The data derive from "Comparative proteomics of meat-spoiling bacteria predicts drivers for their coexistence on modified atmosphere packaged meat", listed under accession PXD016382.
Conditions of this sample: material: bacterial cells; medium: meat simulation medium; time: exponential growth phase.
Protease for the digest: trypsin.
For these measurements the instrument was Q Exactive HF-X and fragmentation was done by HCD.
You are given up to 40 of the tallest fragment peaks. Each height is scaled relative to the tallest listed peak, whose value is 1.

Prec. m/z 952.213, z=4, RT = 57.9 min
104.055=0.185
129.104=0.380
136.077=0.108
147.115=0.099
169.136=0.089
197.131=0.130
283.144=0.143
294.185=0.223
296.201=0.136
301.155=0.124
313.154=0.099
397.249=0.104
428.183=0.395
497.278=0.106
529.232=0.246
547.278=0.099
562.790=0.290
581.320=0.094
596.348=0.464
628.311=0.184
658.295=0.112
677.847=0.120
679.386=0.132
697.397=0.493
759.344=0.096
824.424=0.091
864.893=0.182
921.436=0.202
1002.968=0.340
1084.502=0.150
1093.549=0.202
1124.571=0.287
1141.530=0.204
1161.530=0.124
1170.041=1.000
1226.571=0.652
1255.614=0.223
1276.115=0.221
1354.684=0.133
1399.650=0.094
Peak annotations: 147.115 = y1, 294.185 = y2, 197.131 = y3++, 581.320 = y5, 864.893 = y15++, 921.436 = y16++, 1002.968 = y17++, 1084.502 = y18++, 1141.530 = y19++, 1170.041 = y20++, 1226.571 = y21++, 1276.115 = y22++, 301.155 = b3, 497.278 = b5, 596.348 = b6, 697.397 = b7, 1124.571 = b11, 562.790 = b11++, 1255.614 = b12, 628.311 = b12++, 1354.684 = b13, 677.847 = b13++, 129.104 = y1-H2O, 1161.530 = y20-NH3++, 283.144 = b3-H2O, 679.386 = b7-H2O, 296.201 = int. PVV, 313.154 = int. PSQ, 397.249 = int. PVVT, 428.183 = int. PSQD, 658.295 = int. PSQDMV, 104.055 = imm(M), 136.077 = imm(Y)
Likeliest peptide: DGKPVVTPSQDMVLGNYYLTMEEEGREGEGMVFK
Conf.: firm
Modified residues: none; Intensity explained: 90%; Backbone bonds with an ion: 17 of 33; Neutral mass: 3804.823 Da